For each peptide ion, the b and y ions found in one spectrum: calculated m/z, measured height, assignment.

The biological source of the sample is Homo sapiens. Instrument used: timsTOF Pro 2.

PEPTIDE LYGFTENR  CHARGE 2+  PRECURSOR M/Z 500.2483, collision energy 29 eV
277.155: 6% [b2]
289.162: 13% [y2]
334.176: 10% [b3]
418.204: 9% [y3]
481.245: 10% [b4]
519.252: 24% [y4]
666.321: 13% [y5]
723.342: 100% [y6]
886.405: 25% [y7]

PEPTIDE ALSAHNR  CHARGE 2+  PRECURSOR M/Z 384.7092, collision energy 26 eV
289.162: 56% [y2]
426.221: 100% [y3]
480.257: 52% [b5]
497.258: 47% [y4]
584.290: 65% [y5]
697.374: 57% [y6]

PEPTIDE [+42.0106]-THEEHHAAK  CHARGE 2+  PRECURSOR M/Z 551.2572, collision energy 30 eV
281.124: 58% [b2]
289.187: 43% [y3]
410.167: 10% [b3]
426.246: 32% [y4]
539.210: 100% [b4]
563.305: 29% [y5]
676.269: 98% [b5]
692.347: 49% [y6]
813.327: 48% [b6]
821.390: 36% [y7]
884.365: 26% [b7]
955.402: 36% [b8]

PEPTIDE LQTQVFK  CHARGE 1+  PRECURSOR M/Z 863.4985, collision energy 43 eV
242.150: 65% [b2]
343.198: 34% [b3]
393.250: 18% [y3]
471.256: 100% [b4]
521.308: 44% [y4]
570.325: 86% [b5]
622.356: 94% [y5]
717.393: 13% [b6]
750.414: 17% [y6]

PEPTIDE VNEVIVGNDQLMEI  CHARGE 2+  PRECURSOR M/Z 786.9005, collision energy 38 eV
261.145: 100% [y2]
343.161: 59% [b3]
392.185: 34% [y3]
442.230: 51% [b4]
555.314: 43% [b5]
633.328: 14% [y5]
654.382: 16% [b6]

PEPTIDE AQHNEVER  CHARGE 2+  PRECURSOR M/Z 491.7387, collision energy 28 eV
337.162: 100% [b3]
532.273: 71% [y4]
580.247: 77% [b5]
646.315: 85% [y5]
783.374: 100% [y6]

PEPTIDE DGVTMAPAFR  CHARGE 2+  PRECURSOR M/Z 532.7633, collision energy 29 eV
272.124: 29% [b3]
373.172: 46% [b4]
393.224: 24% [y3]
490.277: 62% [y4]
561.314: 94% [y5]
575.249: 20% [b6]
692.355: 65% [y6]
793.403: 100% [y7]
890.408: 12% [b9]

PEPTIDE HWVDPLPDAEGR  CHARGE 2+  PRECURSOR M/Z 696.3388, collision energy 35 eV
232.140: 25% [y2]
324.146: 100% [b2]
361.183: 22% [y3]
423.214: 24% [b3]
432.220: 13% [y4]
538.241: 57% [b4]
547.247: 10% [y5]
644.300: 32% [y6]
748.378: 10% [b6]
854.437: 38% [y8]
960.457: 13% [b8]
969.464: 36% [y9]
1031.495: 13% [b9]
1068.532: 13% [y10]
1254.611: 11% [y11]

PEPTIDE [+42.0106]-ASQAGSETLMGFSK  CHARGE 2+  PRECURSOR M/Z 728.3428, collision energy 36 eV
329.146: 89% [b3]
400.183: 96% [b4]
457.204: 20% [b5]
544.236: 71% [b6]
912.450: 21% [y8]
999.482: 100% [y9]
1056.503: 64% [y10]
1255.599: 18% [y12]

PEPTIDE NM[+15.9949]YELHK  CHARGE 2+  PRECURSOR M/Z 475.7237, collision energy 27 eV
262.086: 17% [b2]
284.172: 4% [y2]
397.256: 24% [y3]
425.149: 5% [b3]
526.298: 9% [y4]
554.192: 16% [b4]
689.362: 100% [y5]
804.334: 9% [b6]
836.397: 4% [y6]

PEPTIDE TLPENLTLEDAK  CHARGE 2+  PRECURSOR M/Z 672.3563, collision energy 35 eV
215.139: 37% [b2]
218.150: 100% [y2]
312.192: 70% [b3]
333.177: 80% [y3]
441.234: 11% [b4]
462.219: 57% [y4]
555.277: 12% [b5]
575.304: 74% [y5]
668.361: 36% [b6]
676.351: 62% [y6]
789.435: 26% [y7]
903.478: 26% [y8]
1032.521: 70% [y9]
1129.573: 31% [y10]